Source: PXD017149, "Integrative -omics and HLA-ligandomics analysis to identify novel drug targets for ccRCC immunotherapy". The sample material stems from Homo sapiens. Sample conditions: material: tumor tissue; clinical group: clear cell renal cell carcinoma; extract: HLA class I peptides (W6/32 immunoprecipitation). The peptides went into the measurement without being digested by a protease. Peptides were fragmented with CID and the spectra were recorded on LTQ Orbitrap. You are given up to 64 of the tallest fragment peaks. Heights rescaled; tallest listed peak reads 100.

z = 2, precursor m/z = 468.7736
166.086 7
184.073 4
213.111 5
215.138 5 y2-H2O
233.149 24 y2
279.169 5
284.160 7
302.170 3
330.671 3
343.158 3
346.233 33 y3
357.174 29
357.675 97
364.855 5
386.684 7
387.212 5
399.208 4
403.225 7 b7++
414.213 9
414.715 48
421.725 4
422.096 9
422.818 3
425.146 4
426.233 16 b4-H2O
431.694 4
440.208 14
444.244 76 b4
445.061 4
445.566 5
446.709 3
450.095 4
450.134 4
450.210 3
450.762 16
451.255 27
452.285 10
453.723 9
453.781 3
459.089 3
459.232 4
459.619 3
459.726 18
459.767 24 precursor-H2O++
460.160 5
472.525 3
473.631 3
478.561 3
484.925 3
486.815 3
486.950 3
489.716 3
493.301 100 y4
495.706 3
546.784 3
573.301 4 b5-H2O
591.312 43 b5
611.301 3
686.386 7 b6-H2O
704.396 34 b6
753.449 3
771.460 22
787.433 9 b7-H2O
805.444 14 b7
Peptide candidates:
* KLSDFLTL (moderate, 75%)